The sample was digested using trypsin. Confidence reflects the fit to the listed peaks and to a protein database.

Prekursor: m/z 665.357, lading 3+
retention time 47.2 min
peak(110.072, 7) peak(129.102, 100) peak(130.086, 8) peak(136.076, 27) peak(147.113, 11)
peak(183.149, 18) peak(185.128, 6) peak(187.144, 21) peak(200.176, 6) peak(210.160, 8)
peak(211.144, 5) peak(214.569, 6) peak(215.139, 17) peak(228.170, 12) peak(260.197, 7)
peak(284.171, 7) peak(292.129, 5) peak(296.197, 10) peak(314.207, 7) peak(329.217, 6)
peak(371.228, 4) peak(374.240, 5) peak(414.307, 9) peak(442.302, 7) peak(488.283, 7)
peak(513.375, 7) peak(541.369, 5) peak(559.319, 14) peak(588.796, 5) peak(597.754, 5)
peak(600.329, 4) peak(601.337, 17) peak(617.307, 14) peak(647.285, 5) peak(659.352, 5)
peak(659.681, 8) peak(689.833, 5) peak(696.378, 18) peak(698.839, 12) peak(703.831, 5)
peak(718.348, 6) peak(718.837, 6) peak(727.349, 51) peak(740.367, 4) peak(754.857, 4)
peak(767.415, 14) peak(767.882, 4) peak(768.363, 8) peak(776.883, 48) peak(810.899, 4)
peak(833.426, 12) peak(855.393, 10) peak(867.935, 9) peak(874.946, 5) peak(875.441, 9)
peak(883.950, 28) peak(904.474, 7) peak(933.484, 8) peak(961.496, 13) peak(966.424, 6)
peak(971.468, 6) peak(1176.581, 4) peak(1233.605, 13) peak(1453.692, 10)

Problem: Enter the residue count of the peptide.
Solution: It has 19 residues.

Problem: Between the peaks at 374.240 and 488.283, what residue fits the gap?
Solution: Here the gap is 114.043, a match for asparagine (N) with its residue mass of 114.043.

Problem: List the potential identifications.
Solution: KVTIVGYGSQGHAHANNLK
Estimated probability: 99%
Next best: none

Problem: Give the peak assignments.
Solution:
immonium H	110.072
y1-H2O	129.102
y1-NH3	130.086
immonium Y	136.076
y1	147.113
int TI-CO	187.144
a2	200.176
b2-H2O	210.160
b2-NH3	211.144
int TI	215.139
b2	228.170
y2	260.197
int VTI-H2O	296.197
int VTI	314.207
b3	329.217
int TIVG	371.228
y3	374.240
a4	414.307
b4	442.302
y4	488.283
a5	513.375
b5	541.369
y5	559.319
y11++	588.796
y12++	617.307
precursor-H2O+++	659.352
precursor-NH3+++	659.681
y13-H2O++	689.833
y6	696.378
y13++	698.839
y14-H2O++	718.348
y14-NH3++	718.837
y14++	727.349
y7	767.415
y15-H2O++	767.882
y15-NH3++	768.363
y15++	776.883
y16++	833.426
b17++	867.935
y17-H2O++	874.946
y17-NH3++	875.441
y17++	883.950
y8	904.474
y18++	933.484
y9	961.496
y11	1176.581
y12	1233.605
y14	1453.692